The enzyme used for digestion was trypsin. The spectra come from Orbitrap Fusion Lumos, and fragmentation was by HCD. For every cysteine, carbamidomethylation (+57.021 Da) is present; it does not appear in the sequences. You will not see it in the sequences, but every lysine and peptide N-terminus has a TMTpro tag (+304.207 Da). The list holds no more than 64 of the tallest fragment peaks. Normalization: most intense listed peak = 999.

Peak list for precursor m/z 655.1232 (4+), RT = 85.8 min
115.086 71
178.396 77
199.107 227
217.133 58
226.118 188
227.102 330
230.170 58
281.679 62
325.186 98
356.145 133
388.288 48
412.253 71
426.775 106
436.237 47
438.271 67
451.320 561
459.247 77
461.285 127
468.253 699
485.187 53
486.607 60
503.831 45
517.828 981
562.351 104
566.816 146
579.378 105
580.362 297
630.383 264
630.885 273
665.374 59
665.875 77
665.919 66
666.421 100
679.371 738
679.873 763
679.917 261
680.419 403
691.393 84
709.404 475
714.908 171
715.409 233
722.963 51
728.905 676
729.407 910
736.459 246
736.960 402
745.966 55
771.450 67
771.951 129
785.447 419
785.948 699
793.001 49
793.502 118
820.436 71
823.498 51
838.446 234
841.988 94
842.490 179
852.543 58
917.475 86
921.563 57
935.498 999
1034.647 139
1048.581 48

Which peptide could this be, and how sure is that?
KDS[Phospho]IPQVLLPEEEK
Assignment confidence: near certain

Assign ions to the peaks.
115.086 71 unknown
178.396 77 unknown
199.107 227 int PE-CO
217.133 58 unknown
226.118 188 int PQ
227.102 330 int PE
230.170 58 unknown
281.679 62 y2-H2O^2+
325.186 98 int PQV
356.145 133 int PEE
388.288 48 unknown
412.253 71 unknown
426.775 106 b2^2+
436.237 47 unknown
438.271 67 int IPQV
451.320 561 y1
459.247 77 y5-H2O^2+
461.285 127 b3-H3PO4^2+
468.253 699 y5^2+
485.187 53 int PEEE
486.607 60 unknown
503.831 45 unknown
517.828 981 b4-H3PO4^2+
562.351 104 y2-H2O
566.816 146 b4^2+
579.378 105 unknown
580.362 297 y2
630.383 264 b6-H3PO4^2+
630.885 273 b6-H3PO4^2+ M+1
665.374 59 unknown
665.875 77 unknown
665.919 66 unknown
666.421 100 unknown
679.371 738 b6^2+
679.873 763 b6^2+ M+1
679.917 261 b7-H3PO4^2+
680.419 403 b7-H3PO4^2+ M+1
691.393 84 y3-H2O
709.404 475 y3
714.908 171 unknown
715.409 233 unknown
722.963 51 unknown
728.905 676 b7^2+
729.407 910 b7^2+ M+1
736.459 246 b8-H3PO4^2+
736.960 402 b8-H3PO4^2+ M+1
745.966 55 unknown
771.450 67 unknown
771.951 129 unknown
785.447 419 b8^2+
785.948 699 b8^2+ M+1
793.001 49 b9-H3PO4^2+
793.502 118 unknown
820.436 71 y4-H2O
823.498 51 unknown
838.446 234 y4
841.988 94 b9^2+
842.490 179 b9^2+ M+1
852.543 58 b2
917.475 86 unknown
921.563 57 b3-H3PO4
935.498 999 y5
1034.647 139 b4-H3PO4
1048.581 48 y6

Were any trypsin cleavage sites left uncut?
The chain stayed uncut after K1, which makes 1.

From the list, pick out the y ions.
y1, y2, y3, y4, y5 and y6.